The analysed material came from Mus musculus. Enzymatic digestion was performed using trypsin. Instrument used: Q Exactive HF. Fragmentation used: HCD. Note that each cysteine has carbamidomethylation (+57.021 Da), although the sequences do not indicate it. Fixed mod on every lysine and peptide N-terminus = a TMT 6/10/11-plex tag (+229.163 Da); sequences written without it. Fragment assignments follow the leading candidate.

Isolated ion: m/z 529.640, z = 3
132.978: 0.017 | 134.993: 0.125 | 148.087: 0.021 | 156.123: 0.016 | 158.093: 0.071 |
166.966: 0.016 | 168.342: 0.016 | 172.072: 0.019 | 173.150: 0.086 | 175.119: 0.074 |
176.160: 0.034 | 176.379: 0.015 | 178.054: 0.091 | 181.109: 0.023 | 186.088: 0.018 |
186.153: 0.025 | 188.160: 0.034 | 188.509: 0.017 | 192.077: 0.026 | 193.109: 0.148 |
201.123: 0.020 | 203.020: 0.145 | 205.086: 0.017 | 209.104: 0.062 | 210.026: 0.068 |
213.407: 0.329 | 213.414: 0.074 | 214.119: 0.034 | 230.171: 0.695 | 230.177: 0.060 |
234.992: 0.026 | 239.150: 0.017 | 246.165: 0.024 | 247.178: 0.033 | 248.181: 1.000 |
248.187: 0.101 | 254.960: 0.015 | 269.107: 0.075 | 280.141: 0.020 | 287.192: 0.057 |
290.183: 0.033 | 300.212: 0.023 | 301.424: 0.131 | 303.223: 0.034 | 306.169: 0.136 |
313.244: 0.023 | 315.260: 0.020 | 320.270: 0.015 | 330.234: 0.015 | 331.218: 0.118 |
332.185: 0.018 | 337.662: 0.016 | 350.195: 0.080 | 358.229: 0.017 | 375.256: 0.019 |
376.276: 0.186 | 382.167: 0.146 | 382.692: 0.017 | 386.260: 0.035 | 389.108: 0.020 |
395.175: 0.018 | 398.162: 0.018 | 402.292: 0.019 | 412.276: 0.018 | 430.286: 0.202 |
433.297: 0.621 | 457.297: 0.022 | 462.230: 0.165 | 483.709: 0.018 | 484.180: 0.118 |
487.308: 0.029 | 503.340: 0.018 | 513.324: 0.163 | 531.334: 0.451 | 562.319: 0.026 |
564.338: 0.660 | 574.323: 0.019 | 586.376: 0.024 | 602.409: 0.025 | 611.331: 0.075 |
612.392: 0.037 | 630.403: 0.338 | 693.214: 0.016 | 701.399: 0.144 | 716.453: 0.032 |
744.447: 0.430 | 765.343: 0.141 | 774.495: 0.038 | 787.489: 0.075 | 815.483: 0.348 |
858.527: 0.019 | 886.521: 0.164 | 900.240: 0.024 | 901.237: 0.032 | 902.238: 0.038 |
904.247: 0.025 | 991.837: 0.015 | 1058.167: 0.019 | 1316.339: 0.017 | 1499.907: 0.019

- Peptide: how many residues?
  Peptide length = 11 residues.

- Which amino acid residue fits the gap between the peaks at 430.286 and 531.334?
  The gap is 101.048, which matches threonine (T), residue mass 101.048.

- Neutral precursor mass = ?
  1585.898 Da, found by subtracting 1.00728 from the m/z and multiplying the difference by 3.

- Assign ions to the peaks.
  376.276: y(1) | 433.297: y(2) | 564.338: y(3) | 701.399: y(4) | 331.218: b(1) | 430.286: b(2) | 531.334: b(3) | 630.403: b(4) | 744.447: b(5) | 815.483: b(6) | 886.521: b(7) | 412.276: b(2)-H2O | 513.324: b(3)-H2O | 612.392: b(4)-H2O | 303.223: a(1) | 402.292: a(2) | 503.340: a(3) | 602.409: a(4) | 716.453: a(5) | 787.489: a(6) | 858.527: a(7) | 158.093: internal NA-CO | 181.109: internal AH-CO | 186.088: internal NA | 201.123: internal VT | 209.104: internal AH | 214.119: internal VN | 269.107: internal HM | 280.141: internal AAH | 230.171: cleaved tag

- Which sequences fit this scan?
  TVTVNAAHMGK [very strong, 99%]